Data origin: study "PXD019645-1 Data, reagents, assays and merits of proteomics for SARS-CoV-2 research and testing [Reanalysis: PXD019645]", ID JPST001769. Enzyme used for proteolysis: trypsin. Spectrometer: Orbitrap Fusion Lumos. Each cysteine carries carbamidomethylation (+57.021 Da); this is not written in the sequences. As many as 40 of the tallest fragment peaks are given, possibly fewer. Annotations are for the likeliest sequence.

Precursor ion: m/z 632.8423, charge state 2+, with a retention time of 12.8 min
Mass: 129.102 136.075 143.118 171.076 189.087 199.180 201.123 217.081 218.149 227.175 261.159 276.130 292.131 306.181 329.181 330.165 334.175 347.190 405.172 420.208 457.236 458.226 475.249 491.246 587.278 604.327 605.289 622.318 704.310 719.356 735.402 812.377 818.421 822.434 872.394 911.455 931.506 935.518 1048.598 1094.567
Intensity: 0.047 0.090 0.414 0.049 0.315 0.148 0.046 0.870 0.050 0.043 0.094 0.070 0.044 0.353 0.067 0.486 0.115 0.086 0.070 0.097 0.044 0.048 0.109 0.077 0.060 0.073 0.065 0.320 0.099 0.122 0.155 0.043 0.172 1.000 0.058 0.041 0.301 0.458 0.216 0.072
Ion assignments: 218.149 [y2 +AK]; 347.190 [y3 +E]; 475.249 [y4 +Q]; 622.318 [y5 +F]; 735.402 [y6 +I]; 822.434 [y7 +S]; 935.518 [y8 +I]; 1048.598 [y9 +L]; 217.081 [b2 +SE]; 330.165 [b3 +L]; 129.102 [y1-H2O]; 201.123 [y2-NH3]; 329.181 [y3-H2O]; 457.236 [y4-H2O]; 458.226 [y4-NH3]; 605.289 [y5-NH3]; 189.087 [a2]; 199.180 [int(LI-CO)]; 227.175 [int(LI)]; 261.159 [int(IF)]
Assignment: SELISIFQEAK
Confidence: almost certain
PTMs: none; Formula: C57H93N13O19; Mass error: -0.8 ppm; Cleavages seen: 8 of 10; Measured neutral mass: 1263.670 Da; Residues the ladder does not order: S1-E2, A10-K11